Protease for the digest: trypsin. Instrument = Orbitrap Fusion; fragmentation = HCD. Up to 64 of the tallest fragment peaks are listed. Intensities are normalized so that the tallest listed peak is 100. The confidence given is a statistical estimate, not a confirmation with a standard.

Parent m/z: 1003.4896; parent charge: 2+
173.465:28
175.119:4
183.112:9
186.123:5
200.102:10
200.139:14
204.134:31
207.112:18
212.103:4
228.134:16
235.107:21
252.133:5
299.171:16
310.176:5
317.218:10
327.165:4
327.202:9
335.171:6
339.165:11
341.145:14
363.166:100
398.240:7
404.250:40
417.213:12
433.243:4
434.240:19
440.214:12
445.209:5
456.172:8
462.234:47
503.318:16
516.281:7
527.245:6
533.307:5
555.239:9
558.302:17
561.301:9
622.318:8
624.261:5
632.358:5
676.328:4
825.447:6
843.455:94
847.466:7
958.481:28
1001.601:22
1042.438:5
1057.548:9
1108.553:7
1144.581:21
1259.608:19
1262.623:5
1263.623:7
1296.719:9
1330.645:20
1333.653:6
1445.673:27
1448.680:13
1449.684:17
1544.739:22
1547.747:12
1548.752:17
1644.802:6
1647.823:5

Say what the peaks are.
204.134 → y2 +GK
317.218 → y3 +I
404.250 → y4 +S
503.318 → y5 +V
632.358 → y6 +E
843.455 → y8 +PN
958.481 → y9 +D
1057.548 → y10 +V
1144.581 → y11 +S
1259.608 → y12 +D
1330.645 → y13 +A
1445.673 → y14 +D
1544.739 → y15 +V
235.107 → b2 +YA
363.166 → b3 +Q
462.234 → b4 +V
561.301 → b5 +V
676.328 → b6 +D
186.123 → y2-H2O
825.447 → y8-H2O
445.209 → b4-NH3
207.112 → a2
335.171 → a3
434.240 → a4
533.307 → a5
200.102 → AQ internal
200.139 → QV-CO internal
212.103 → PN internal
228.134 → QV internal
299.171 → AQV internal
327.202 → QVV internal
341.145 → PNE internal
398.240 → AQVV internal
440.214 → PNEV internal
456.172 → DPNE internal
527.245 → PNEVS internal

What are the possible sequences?
YAQVVDADSVDPNEVSIGK, very high, 99%

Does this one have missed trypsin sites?
No, none.

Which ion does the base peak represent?
At m/z 363.166: b3, corresponding to the first 3 residues (YAQ), charge 1+.